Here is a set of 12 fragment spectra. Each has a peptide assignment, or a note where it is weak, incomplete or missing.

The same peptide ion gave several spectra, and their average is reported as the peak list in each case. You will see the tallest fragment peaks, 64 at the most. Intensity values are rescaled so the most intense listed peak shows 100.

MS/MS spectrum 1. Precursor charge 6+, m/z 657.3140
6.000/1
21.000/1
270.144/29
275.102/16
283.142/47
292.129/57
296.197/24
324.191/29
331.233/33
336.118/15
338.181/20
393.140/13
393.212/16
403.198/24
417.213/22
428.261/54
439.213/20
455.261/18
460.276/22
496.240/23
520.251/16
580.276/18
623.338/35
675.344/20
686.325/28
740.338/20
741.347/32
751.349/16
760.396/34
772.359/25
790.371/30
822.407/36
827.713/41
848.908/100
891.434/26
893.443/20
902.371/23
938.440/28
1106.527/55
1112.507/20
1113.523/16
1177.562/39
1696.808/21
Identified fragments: y3 (331.233) | y4 (460.276) | y5 (623.338) | y6 (760.396) | y7 (891.434) | y9 (1106.527) | y10 (1177.562) | y12++ (686.325) | y15 (1696.808) | y15++ (848.908) | y10-H2O++ (580.276) | b3-H2O (324.191) | b4-H2O (439.213) | b5-H2O (496.240) | internal PAT (270.144) | internal YQ (292.129) | internal DGY (336.118) | internal DGYG (393.140) | internal PATF (417.213) | internal PVEGH (520.251)
First choice: EVIDGYGKPATFYQMQDNGKPVEGHASQMHYELAK
Certainty: 90%
Formula: C174H260N46O55S2

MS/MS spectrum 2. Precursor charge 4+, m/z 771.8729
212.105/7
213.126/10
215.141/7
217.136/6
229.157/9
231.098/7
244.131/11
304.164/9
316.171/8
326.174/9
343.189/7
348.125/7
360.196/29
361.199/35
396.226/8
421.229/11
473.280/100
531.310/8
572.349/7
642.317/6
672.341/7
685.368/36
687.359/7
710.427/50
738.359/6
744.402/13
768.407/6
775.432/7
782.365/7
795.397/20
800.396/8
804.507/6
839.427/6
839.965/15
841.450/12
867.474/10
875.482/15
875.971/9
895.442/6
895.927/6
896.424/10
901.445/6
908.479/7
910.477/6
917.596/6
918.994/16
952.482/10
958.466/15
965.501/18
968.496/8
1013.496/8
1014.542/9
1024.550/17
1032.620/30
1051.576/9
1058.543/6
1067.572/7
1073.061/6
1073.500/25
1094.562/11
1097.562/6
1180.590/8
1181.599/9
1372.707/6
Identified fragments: y6 (738.359) | y7 (795.397) | y8 (908.479) | y9 (965.501) | y11 (1180.590) | b14++ (782.365) | b16++ (896.424) | y11 isotope (1181.599)
First choice: FDHHSIVGNN(+0.98)WSPALN(+0.98)ISQGLGDDFTLK
Certainty: 40%
Also possible: FDHHSIVGN(+0.98)NWSPALN(+0.98)ISQGLGDDFTLK (prob. 40%); FDHHSIVGN(+0.98)N(+0.98)WSPALNISQGLGDDFTLK (prob. 10%)

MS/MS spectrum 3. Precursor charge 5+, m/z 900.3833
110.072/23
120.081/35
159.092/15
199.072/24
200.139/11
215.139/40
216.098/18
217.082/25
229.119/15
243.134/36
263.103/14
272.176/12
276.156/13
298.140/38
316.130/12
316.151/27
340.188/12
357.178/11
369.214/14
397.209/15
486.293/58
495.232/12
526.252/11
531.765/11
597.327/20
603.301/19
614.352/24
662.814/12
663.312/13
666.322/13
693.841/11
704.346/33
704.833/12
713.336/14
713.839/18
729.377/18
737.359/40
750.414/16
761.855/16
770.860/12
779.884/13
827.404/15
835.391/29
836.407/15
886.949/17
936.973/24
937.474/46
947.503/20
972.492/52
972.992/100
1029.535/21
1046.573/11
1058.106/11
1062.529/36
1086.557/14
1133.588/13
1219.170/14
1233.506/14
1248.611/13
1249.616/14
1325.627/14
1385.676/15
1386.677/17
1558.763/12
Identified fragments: y5 (603.301) | y6 (704.346) | y7 (835.391) | y13++ (761.855) | y21++ (1233.506) | y31+++ (1219.170) | b2 (217.082) | b3 (316.151) | b2-H2O (199.072) | b3-H2O (298.140) | b4-H2O (397.209) | b5-H2O (526.252) | internal LQD (357.178) | imm(H) (110.072) | imm(F) (120.081) | imm(W) (159.092) | y7 isotope (836.407)
First choice: ESVVEWLMTN(+0.98)HPHDC(+57.02)PVC(+57.02)EEGGNC(+57.02)HLQDMTVMTGHSFR
Certainty: 50%
Also possible: ESVVEWLMTNHPHDC(+57.02)PVC(+57.02)EEGGN(+0.98)C(+57.02)HLQDMTVMTGHSFR (prob. 10%)

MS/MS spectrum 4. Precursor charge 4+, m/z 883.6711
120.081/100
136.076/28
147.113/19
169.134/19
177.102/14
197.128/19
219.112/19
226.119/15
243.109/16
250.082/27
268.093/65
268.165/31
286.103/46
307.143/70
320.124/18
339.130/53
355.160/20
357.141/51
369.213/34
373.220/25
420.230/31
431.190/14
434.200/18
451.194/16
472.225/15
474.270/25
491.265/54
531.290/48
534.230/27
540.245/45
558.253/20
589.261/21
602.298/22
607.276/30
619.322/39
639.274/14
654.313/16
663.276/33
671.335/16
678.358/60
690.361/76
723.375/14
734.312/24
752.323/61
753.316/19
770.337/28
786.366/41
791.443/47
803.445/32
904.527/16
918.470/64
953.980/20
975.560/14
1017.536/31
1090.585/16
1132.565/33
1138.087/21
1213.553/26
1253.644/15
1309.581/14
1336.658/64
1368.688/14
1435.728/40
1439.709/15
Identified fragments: y1 (147.113) | y2 (307.143) | y3 (420.230) | y4 (491.265) | y5 (619.322) | y6 (690.361) | y7 (803.445) | y8 (918.470) | y9 (1017.536) | y10 (1132.565) | y12 (1336.658) | y13 (1435.728) | b2 (219.112) | b6 (607.276) | b7 (770.337) | y5-NH3 (602.298) | b4-H2O (431.190) | b6-H2O (589.261) | b7-H2O (752.323) | b12-H2O (1309.581) | internal NQ (243.109) | internal GFD (320.124) | internal PPFES (558.253) | internal PPFESI (671.335) | imm(F) (120.081) | imm(Y) (136.076) | b7-H2O isotope (753.316)
First choice: FATEASYPPFESIDAN(+0.98)NQIVGFDVDLAQALC(+57.02)K
Certainty: 45%
Also possible: FATEASYPPFESIDANN(+0.98)QIVGFDVDLAQALC(+57.02)K (prob. 45%)

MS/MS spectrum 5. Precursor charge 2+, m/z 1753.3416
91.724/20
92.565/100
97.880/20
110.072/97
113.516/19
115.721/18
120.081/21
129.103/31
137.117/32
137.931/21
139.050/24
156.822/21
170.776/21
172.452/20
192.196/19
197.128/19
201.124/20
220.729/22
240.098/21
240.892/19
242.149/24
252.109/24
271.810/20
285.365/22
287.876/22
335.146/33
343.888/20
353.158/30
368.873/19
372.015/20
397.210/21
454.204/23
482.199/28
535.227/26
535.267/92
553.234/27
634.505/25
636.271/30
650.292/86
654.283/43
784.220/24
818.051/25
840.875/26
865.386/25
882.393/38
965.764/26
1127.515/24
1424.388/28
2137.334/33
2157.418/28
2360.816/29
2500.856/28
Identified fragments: y5 (535.267) | y6 (650.292) | b3 (252.109) | b4 (353.158) | b5 (482.199) | b6 (553.234) | b7 (654.283) | b9 (882.393) | b4-H2O (335.146) | b6-H2O (535.227) | b7-H2O (636.271) | a5 (454.204) | internal LAG (242.149) | imm(H) (110.072) | imm(F) (120.081)
First choice: GGHTEATIDLMTLAGFKPAGVLCELTNDDGTMAR
Certainty: 60%

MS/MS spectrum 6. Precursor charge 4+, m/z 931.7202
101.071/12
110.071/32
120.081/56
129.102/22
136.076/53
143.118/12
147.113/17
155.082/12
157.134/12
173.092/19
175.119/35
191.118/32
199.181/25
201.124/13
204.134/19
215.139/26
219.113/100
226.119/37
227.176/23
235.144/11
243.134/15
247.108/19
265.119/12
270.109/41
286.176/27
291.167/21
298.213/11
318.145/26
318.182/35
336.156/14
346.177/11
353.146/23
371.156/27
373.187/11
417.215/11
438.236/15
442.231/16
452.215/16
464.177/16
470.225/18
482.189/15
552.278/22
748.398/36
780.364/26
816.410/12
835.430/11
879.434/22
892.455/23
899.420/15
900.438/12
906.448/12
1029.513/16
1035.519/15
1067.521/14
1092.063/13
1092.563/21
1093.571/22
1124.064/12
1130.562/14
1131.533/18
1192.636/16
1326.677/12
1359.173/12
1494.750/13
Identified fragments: y1 (147.113) | y2 (204.134) | y3 (291.167) | y4 (438.236) | y5 (552.278) | y7 (748.398) | y8 (835.430) | y9 (892.455) | y10 (1029.513) | y11 (1130.562) | y15 (1494.750) | y16++ (816.410) | y21++ (1067.521) | y22++ (1124.064) | b2 (219.113) | b3 (318.182) | y1-H2O (129.102) | y21-CH4SO++ (1035.519) | y22-CH4SO++ (1092.063) | a2 (191.118) | internal PG (155.082) | internal TA (173.092) | internal LL-CO (199.181) | internal TV (201.124) | internal LT (215.139) | internal LL (227.176) | internal LE (243.134) | internal YT-H2O (247.108) | internal YT (265.119) | internal PGD (270.109) | internal TAL (286.176) | internal ALL (298.213) | internal LGM(+15.99) (318.145) | internal YTA (336.156) | internal PGDT (371.156) | internal VLGM(+15.99) (417.215) | internal PGDTV (470.225) | imm(H) (110.071) | imm(F) (120.081) | imm(Y) (136.076) | y22-CH4SO++ isotope (1092.563)
First choice: FAVYTALLEPGDTVLGM(+15.99)NLAHGGHLTHGSPVNFSGK
Certainty: 90%
Formula: C167H255N45O50S

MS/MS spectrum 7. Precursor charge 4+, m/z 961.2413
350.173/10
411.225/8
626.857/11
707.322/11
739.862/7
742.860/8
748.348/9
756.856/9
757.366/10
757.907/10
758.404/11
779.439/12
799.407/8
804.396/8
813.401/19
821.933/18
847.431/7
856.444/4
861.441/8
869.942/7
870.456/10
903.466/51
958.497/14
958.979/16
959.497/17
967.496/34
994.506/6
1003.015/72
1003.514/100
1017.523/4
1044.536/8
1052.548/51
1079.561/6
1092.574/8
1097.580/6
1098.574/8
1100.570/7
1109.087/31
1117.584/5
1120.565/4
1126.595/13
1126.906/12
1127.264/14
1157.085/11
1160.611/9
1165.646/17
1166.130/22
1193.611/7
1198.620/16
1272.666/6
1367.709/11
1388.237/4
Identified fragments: y3 (411.225) | y7 (779.439) | y11++ (626.857) | y13++ (757.907) | y14++ (821.933) | y15++ (903.466) | y16++ (967.496) | y17++ (1003.015) | y18++ (1052.548) | y19++ (1109.087) | y20++ (1165.646) | y22++ (1272.666) | y29+++ (1097.580) | y30+++ (1126.595) | y31++++ (870.456) | y32+++ (1198.620) | b13++ (707.322) | b14++ (756.856) | b15++ (813.401) | b16++ (869.942) | b20++ (1100.570) | y16-H2O++ (958.497) | y16-NH3++ (958.979) | y17-NH3++ (994.506) | b14-NH3++ (748.348) | b15-H2O++ (804.396) | b16-NH3++ (861.441) | b14++ isotope (757.366) | y13++ isotope (758.404) | y16-NH3++ isotope (959.497) | y17++ isotope (1003.514) | y20++ isotope (1166.130)
First choice: FTN(+0.98)TSGFANKTQDVLLVAQYQFDFGLRPSIAYTK
Certainty: 50%
Also possible: FTNTSGFAN(+0.98)KTQDVLLVAQYQFDFGLRPSIAYTK (prob. 45%)

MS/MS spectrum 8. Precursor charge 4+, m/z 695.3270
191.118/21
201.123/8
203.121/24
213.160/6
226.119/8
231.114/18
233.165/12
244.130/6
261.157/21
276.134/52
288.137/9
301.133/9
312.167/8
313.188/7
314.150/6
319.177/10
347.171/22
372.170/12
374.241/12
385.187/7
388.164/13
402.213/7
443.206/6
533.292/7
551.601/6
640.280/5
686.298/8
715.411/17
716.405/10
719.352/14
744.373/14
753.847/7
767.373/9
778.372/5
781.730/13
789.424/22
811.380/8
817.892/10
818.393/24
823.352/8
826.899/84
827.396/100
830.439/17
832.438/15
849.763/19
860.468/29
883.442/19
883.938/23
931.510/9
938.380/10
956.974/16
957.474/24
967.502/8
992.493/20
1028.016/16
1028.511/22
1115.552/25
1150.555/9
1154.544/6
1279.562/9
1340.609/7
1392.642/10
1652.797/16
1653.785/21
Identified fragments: y2 (261.157) | y3 (374.241) | y6 (716.405) | y14 (1653.785) | y14++ (827.396) | y15++ (883.938) | y16++ (957.474) | y18++ (1028.511) | y22+++ (811.380) | b3 (276.134) | b4 (347.171) | b15++ (719.352) | y2-NH3 (244.130) | y14-H2O++ (818.393) | a4 (319.177) | internal PSK (313.188) | internal PSKDEE (686.298)
First choice: GAFAMGGMAAFIPSKDEEHN(+0.98)N(+0.98)QVLNK
Certainty: 90%
Formula: C120H184N32O40S2

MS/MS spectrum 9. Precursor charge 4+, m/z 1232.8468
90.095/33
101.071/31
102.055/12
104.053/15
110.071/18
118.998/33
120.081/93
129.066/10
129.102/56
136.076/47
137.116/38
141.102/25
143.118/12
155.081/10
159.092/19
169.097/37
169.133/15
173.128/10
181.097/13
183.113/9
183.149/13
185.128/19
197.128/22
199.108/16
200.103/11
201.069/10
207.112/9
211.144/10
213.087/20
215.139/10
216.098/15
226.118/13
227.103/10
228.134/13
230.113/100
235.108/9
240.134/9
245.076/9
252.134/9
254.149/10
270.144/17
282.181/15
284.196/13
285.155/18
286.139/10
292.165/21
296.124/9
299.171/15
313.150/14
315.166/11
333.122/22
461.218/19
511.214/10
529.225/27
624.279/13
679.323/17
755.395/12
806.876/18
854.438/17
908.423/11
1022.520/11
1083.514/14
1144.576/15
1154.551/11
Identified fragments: y2 (230.113) | y3 (333.122) | y4 (461.218) | y5 (624.279) | y8 (908.423) | b2 (129.066) | b3 (200.103) | b11 (1083.514) | b12 (1154.551) | b17++ (806.876) | y2-NH3 (213.087) | a2 (101.071) | internal IIG (284.196) | internal GQV (285.155) | internal IGQ (299.171) | internal PSQ (313.150) | internal PTDSQ (529.225) | imm(M) (104.053) | imm(F) (120.081) | imm(Y) (136.076)
First choice: GAAN(+0.98)DLRNQAAAMGGNVIYGISSPSQGMLSSFVPTDSQIIGQVYKCPN
Certainty: 30%
Also possible: GAANDLRN(+0.98)QAAAMGGNVIYGISSPSQGMLSSFVPTDSQIIGQVYKCPN (prob. 30%)

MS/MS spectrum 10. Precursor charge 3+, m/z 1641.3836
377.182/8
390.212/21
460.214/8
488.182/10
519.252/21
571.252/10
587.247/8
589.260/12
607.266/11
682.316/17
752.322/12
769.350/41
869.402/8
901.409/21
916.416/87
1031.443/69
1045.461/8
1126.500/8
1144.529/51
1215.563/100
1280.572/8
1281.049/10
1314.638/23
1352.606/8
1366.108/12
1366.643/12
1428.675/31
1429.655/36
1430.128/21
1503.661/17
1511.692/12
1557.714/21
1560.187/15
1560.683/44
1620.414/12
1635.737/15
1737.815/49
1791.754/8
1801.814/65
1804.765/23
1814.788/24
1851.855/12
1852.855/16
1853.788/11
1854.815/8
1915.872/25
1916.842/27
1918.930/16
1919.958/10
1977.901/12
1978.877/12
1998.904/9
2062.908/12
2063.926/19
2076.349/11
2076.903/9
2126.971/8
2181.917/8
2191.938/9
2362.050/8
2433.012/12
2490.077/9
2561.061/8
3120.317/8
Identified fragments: y3 (390.212) | y4 (519.252) | y5 (682.316) | y6 (769.350) | y7 (916.416) | y8 (1031.443) | y9 (1144.529) | y10 (1215.563) | y11 (1314.638) | y12 (1428.675) | y13 (1557.714) | y15 (1801.814) | y15++ (901.409) | y16 (1916.842) | y17 (2063.926) | y36++ (2076.903) | b3 (377.182) | b5 (607.266) | b12 (1511.692) | b15 (1814.788) | b18 (2181.917) | b22++ (1280.572) | b25++ (1430.128) | b26++ (1503.661) | b31++ (1804.765) | y15-CH4SO (1737.815) | y15-CH4SO++ (869.402) | y16-CH4SO (1852.855) | b4-H2O (460.214) | b5-H2O (589.260) | b6-H2O (752.322) | internal PM(+15.99)EN (488.182) | internal PM(+15.99)ENV (587.247) | y12 isotope (1429.655)
First choice: FQTTEYPTYKHDTSDYGFSYGAGLQ(+0.98)FN(+0.98)PM(+15.99)ENVALDFSYEQSR
Certainty: 99%
Formula: C221H305N51O76S

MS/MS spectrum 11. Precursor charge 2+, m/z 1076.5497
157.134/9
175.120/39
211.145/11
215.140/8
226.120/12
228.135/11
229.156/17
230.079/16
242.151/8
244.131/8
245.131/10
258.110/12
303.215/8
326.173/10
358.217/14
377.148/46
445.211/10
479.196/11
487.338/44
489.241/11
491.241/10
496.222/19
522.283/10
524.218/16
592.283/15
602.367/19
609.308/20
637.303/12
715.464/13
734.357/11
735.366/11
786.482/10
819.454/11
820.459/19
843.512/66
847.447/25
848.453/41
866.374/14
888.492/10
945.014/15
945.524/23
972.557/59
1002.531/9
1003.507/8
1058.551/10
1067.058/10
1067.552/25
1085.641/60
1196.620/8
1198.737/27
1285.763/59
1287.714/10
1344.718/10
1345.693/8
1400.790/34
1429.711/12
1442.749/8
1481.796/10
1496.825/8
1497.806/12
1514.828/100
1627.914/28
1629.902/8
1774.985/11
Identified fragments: y1 (175.120) | y2 (303.215) | y4 (487.338) | y5 (602.367) | y7 (786.482) | y8 (843.512) | y9 (972.557) | y10 (1085.641) | y11 (1198.737) | y12 (1285.763) | y13 (1400.790) | y16++ (888.492) | y17++ (945.524) | b3 (377.148) | b4 (524.218) | b5 (637.303) | y14-H2O (1497.806) | a4 (496.222) | a5 (609.308) | precursor-H2O++ (1067.552) | internal N(+0.98)N (230.079) | internal GAI (242.151) | internal EGA (258.110)
First choice: FN(+0.98)NFIN(+0.98)DSLLEGAIDALKR
Certainty: 70%
Also possible: FNN(+0.98)FIN(+0.98)DSLLEGAIDALKR (prob. 15%); FN(+0.98)N(+0.98)FINDSLLEGAIDALKR (prob. 10%)

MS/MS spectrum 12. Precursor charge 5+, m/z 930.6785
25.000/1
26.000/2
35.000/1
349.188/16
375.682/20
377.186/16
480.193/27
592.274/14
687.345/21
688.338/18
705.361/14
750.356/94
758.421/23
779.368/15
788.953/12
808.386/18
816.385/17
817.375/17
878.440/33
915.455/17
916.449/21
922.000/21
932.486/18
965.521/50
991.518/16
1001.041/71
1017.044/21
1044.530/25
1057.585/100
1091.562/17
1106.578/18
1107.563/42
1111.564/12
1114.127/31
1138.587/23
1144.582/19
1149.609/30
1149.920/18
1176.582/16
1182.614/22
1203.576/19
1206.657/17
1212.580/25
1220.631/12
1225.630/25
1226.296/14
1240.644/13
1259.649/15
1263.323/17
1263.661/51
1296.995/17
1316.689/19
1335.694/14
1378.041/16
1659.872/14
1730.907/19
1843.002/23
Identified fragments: y6 (750.356) | y6++ (375.682) | y9 (1107.563) | y17++ (965.521) | y18++ (1001.041) | y19++ (1057.585) | y20++ (1114.127) | y22++ (1206.657) | b4 (377.186) | b6 (592.274) | b7 (705.361) | b7-H2O (687.345) | b7-NH3 (688.338) | b8-H2O (816.385) | b8-NH3 (817.375) | b9-H2O (915.455) | b9-NH3 (916.449) | a4 (349.188)
First choice: FTGANTLEVEGEN(+0.98)GKTVINFDNAIIAAGSRPIQLPFIPHEDPR
Certainty: 70%
Also possible: FTGANTLEVEGENGKTVIN(+0.98)FDNAIIAAGSRPIQLPFIPHEDPR (prob. 15%)

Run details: The sample material stems from Escherichia coli. Ions fragmented via HCD.